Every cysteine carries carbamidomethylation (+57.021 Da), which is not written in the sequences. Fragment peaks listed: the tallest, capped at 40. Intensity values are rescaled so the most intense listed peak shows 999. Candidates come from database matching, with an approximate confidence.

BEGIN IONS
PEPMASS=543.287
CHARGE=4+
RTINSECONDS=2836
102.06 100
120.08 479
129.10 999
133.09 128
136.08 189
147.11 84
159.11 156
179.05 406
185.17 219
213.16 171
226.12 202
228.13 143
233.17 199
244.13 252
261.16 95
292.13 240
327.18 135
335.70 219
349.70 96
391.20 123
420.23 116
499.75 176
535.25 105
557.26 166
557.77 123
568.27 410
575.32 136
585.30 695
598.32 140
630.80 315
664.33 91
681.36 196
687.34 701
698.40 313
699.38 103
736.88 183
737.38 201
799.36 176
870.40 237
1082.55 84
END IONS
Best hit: DKLNNLVLFDKATYDKLC
Confidence: 99%
Mods: only the fixed ones
Formula: C97H156N24O30S
Intensity explained: 70%
Bonds covered: 13 of 17
Protein match: Small ribosomal subunit protein eS25 (RPS25, P62851)
Location: 42-59
Species: Homo sapiens
Residues the ladder does not order: D1-K2, L3-N5, T13-Y14
Peak assignments: 179.05: y1, 292.13: y2, 420.23: y3, 535.25: y4, 799.36: y6, 870.40: y7, 499.75: y8^2+, 557.26: y9^2+, 630.80: y10^2+, 687.34: y11^2+, 736.88: y12^2+, 244.13: b2, 585.30: b5, 349.70: b6^2+, 226.12: b2-H2O, 568.27: b5-NH3, 681.36: b6-NH3, 185.17: int(LV-CO), 213.16: int(LV), 228.13: int(LN), 233.17: int(LF-CO), 261.16: int(LF), 391.20: int(FDK), 120.08: imm F, 136.08: imm Y, 737.38: y12^2+ iso1

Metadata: Origin (species): Homo sapiens. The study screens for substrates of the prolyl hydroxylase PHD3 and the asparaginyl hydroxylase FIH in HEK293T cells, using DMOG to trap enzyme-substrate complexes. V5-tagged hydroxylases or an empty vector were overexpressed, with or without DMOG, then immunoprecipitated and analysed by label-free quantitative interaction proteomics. Experimental condition: strain: HEK293T; medium: DMEM with 10% fetal calf serum and 2 mM glutamine; method: Q Exactive, HCD, label-free. Which fragmentation method? HCD.